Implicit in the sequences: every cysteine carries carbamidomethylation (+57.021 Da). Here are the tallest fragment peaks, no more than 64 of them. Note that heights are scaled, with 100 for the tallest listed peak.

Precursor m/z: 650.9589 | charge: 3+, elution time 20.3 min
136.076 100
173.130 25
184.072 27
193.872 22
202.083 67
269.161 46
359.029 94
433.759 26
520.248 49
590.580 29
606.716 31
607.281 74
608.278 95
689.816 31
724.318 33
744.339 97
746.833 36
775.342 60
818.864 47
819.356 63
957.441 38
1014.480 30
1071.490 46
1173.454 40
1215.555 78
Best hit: GGSISGGGYGSGGGK(fo)HSSGGGSR
Match confidence: strong, 85%
PTMs: formylation on K15
Chemical formula: C76H119N29O32
Theoretical neutral mass: 1949.8576 Da
Matched intensity: 68%
Backbone bonds with an ion: 12 of 22
Source protein: Keratin, type II cytoskeletal 2 epidermal (KRT2, P35908)
Residues: 581-603
Taxon: Homo sapiens
Precursor neutral mass: 1949.855 Da
Ion assignments: 136.076 [imm Y] | 184.072 [b_3-H2O] | 202.083 [b_3] | 520.248 [y_6] | 607.281 [y_7] | 608.278 [y_14^2] | 689.816 [y_15^2] | 744.339 [y_8] | 746.833 [y_17^2] | 775.342 [y_18^2] | 818.864 [y_19^2] | 957.441 [y_10] | 1014.480 [y_11] | 1071.490 [y_12] | 1215.555 [y_14]

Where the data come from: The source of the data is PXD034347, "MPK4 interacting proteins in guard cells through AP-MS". Organism(s): Arabidopsis thaliana. 500 epidermal peels ground in buffer; anti-FLAG bead immunoprecipitation with 3xFLAG peptide elution; SDS-PAGE, in-gel trypsin digestion, ZipTip desalting; nanoLC C18 (180 min gradient) on Q Exactive Plus, DDA top10 HCD. Recorded for this sample: treatment: bait: anti-FLAG immunoprecipitation; extract: anti-FLAG immunoprecipitate. The proteins underwent trypsin digestion. Fragmentation method: HCD.